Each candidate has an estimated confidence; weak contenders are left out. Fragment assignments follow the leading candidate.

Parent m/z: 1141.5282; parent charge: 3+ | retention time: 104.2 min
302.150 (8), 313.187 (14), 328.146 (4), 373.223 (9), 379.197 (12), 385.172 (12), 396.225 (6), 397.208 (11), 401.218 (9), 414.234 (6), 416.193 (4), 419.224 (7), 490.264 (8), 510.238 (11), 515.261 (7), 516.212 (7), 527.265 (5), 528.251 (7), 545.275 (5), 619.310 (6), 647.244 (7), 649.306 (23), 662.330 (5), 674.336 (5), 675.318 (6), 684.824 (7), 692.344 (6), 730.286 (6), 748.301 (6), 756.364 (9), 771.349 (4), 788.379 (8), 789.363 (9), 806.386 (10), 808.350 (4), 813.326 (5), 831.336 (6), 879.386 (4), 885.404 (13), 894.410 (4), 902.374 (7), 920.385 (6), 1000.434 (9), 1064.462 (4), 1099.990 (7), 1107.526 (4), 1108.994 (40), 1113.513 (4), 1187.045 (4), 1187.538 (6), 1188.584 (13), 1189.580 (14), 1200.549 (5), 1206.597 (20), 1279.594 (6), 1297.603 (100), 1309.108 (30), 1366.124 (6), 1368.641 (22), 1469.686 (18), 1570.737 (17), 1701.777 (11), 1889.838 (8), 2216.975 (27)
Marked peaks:
- y11+, 1200.549
- y12+ +P, 1297.603
- y12++, 649.306
- y13+ +A, 1368.641
- y13++, 684.824
- y14+ +T, 1469.686
- y15+ +T, 1570.737
- y16+ +M, 1701.777
- y18+ +GM, 1889.838
- y21+ +PTE, 2216.975
- y21++, 1108.994
- y23++ +GV, 1187.045
- y25++ +PF, 1309.108
- y26++ +N, 1366.124
- b3+ +QAL, 313.187
- b4+ +T, 414.234
- b5+ +M, 545.275
- b6+ +F, 692.344
- b7+ +N, 806.386
- b10+ +PFG, 1107.526
- b11+ +V, 1206.597
- y12-H2O+, 1279.594
- y21-H2O++, 1099.990
- b4-H2O+, 396.225
- b4-NH3+, 397.208
- b5-H2O+, 527.265
- b5-NH3+, 528.251
- b6-H2O+, 674.336
- b6-NH3+, 675.318
- b7-H2O+, 788.379
- b7-NH3+, 789.363
- b11-H2O+, 1188.584
- b11-NH3+, 1189.580
- internal PFG, 302.150
- internal PTEG, 385.172
- internal PFGV, 401.218
- internal NPFG, 416.193
- internal PTEGM, 516.212
- y23++ isotope, 1187.538
Sequence: QALTMFNPFGVPTEGMMTTAPTLDEQEN[Ammonia-loss]GGVR - unlikely; or QALTMFNPFGVPTEGMMTTAPTLDEQ[Ammonia-loss]ENGGVR - unlikely

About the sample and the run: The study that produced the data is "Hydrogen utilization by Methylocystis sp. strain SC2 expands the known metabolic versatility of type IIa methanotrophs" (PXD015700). Sample: Methylocystis hydrogenophila. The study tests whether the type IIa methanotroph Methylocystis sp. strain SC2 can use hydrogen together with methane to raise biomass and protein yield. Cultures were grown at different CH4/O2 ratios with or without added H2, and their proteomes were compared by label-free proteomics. Cell pellets lysed by sonication in 2% sodium deoxycholate with TCEP at 95 °C, alkylated with iodoacetamide, digested with LysC and trypsin, SDC removed with TFA, C18 desalted; label-free LC-MS/MS on Q Exactive. Proteins were proteolysed with trypsin. MS/MS acquired on Q Exactive.